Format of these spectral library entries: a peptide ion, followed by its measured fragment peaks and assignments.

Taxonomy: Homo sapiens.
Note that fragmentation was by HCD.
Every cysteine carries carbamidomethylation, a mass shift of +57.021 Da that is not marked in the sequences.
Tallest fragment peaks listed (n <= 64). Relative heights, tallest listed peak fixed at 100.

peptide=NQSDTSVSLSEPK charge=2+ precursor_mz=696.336
[115.051,10]
[129.102,6] y1-H2O
[132.077,57]
[147.113,5] y1
[181.061,4]
[184.072,8]
[198.087,7]
[209.056,22]
[215.114,4] a2
[225.098,4] b2-H2O
[226.082,57] b2-NH3
[226.155,10] y2-H2O
[243.109,68] b2
[244.166,67] y2
[268.092,3]
[278.077,3]
[295.104,7]
[296.087,8]
[312.129,4] b3-H2O
[313.113,7] b3-NH3
[330.140,9] b3
[355.197,14] y3-H2O
[373.208,7] y3
[393.102,3]
[410.131,6]
[411.115,4]
[415.147,3]
[428.140,3] b4-NH3
[445.167,5] b4
[454.193,3]
[460.240,23] y4
[466.158,4]
[472.203,5]
[484.168,5]
[511.179,4]
[512.166,4]
[563.175,3]
[573.326,14] y5
[580.193,3]
[581.185,3]
[598.209,3]
[621.300,3]
[630.310,11] y12-H2O 2+
[635.305,3]
[654.312,3]
[660.357,57] y6
[669.812,3]
[670.306,7]
[672.319,4]
[678.819,7]
[679.319,11]
[687.334,4] parent-H2O 2+
[687.826,3] parent-NH3 2+
[759.427,24] y7
[846.456,32] y8
[870.386,3]
[888.395,4]
[947.504,31] y9
[1044.518,5] y10-H2O
[1062.531,31] y10
[1131.553,12] y11-H2O
[1149.564,100] y11
[1260.597,4] y12-NH3
[1287.607,7]
Confidence: confident

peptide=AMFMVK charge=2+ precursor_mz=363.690
[110.073,2]
[120.081,18] F immonium
[120.088,1]
[123.117,1]
[127.087,100]
[129.103,24] y1-H2O
[130.087,15] y1-NH3
[136.076,8]
[143.095,2]
[147.113,28] y1
[149.024,22]
[155.082,3]
[157.134,3]
[173.130,1]
[175.091,61] a2
[175.120,3]
[183.150,1]
[185.130,4]
[186.060,2]
[201.107,2]
[202.108,2]
[203.086,12] b2
[203.119,16]
[211.144,1]
[217.138,5]
[228.172,3] y2-H2O
[231.117,2] internal MV
[236.137,2]
[237.870,1]
[244.167,2]
[244.675,1]
[245.652,1]
[246.182,44] y2
[251.047,13]
[251.122,31] internal MF-CO
[253.078,1]
[260.198,6]
[279.117,56] internal MF
[350.157,1] b3
[354.213,1]
[377.223,22] y3
[378.185,6] internal FMV
[410.158,6] internal MFM
[470.336,5]
[484.327,5]
[495.789,2]
[524.292,75] y4
[526.292,5]
[541.376,5]
[612.409,10]
[655.336,20] y5
[657.333,2]
[702.391,2]
[726.428,3]
Confidence: confident